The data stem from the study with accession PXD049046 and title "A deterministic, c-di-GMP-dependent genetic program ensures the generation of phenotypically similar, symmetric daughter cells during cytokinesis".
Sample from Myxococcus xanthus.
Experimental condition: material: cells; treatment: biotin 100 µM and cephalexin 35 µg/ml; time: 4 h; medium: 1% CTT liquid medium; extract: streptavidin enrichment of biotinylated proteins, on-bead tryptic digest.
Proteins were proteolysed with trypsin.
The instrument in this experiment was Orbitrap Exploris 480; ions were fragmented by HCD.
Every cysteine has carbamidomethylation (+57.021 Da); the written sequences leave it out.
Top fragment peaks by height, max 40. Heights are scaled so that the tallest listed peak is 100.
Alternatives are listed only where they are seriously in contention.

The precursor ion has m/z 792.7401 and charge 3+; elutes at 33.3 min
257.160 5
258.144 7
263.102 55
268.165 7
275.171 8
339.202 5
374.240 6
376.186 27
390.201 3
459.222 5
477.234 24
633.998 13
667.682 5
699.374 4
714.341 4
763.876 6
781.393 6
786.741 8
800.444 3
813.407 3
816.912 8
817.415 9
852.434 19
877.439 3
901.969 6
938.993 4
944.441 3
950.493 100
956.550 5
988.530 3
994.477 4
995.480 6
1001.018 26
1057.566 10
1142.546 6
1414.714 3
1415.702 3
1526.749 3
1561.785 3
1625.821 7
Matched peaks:
ion	m/z
y2 +QK	275.171
y3 +V	374.240
y7	800.444
y8 +R	956.550
y12	1414.714
y13 +F	1561.785
y13^2	781.393
y14^2 +A	816.912
y15^2 +A	852.434
y16^2 +V	901.969
y17^2 +P	950.493
y18^2 +T	1001.018
y18^3	667.682
y19^2 +L	1057.566
b2 +DF	263.102
b3 +L	376.186
b4 +T	477.234
y2-18	257.160
y2-17	258.144
b4-18	459.222
precursor-18^3	786.741
internal PVA	268.165
internal PVAA	339.202
y14^2 iso1	817.415
Candidates, best first:
1) DFLTPVAAFEDVDRPTEVVQK 99%
PTMs: none; Calculated mass: 2375.2009 Da; Precursor error: -1.0 ppm; Intensity explained: 83%; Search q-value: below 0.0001; Organism: Myxococcus xanthus; Residues the ladder does not order: D1-F2, E10-D13, P15-V18, Q20-K21